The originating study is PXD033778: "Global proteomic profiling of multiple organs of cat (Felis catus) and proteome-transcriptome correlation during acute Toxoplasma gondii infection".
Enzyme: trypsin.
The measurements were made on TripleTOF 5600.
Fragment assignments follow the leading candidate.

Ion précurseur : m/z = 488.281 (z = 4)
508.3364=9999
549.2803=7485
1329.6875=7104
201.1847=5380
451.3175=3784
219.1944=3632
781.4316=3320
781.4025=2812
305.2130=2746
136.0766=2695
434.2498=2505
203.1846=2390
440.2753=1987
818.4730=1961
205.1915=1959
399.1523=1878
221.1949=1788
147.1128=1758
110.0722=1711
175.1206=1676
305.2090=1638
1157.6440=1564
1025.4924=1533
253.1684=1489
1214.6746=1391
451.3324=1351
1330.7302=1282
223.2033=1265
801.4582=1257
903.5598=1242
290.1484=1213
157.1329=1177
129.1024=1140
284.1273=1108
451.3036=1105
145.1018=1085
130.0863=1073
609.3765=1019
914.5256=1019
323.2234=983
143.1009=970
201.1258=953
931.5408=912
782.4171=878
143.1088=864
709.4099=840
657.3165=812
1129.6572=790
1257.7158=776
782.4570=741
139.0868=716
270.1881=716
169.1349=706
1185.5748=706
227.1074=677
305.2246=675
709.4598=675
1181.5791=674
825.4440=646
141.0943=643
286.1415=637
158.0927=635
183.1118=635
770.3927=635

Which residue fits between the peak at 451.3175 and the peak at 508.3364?
Delta = 57.0189; match: glycine (G) (residue mass 57.0215).

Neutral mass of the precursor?
Multiplying (m/z − 1.00728) by 4 gives a neutral mass of 1949.095 Da.

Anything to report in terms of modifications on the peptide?
Yes, as follows: an iTRAQ 8-plex tag on the N-terminus and an iTRAQ 8-plex tag on K12.

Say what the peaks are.
451.3175	y1+
508.3364	y2+
434.2498	b1+
549.2803	b2+
818.4730	b4+
931.5408	b5+
1157.6440	b7+
1214.6746	b8+
1329.6875	b9+
914.5256	b5-NH3+
903.5598	a5+
399.1523	int. PEGD
305.2130	intact tag

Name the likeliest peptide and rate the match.
(itraq8)-EDLRLPEGDLGK(itraq8) 0.99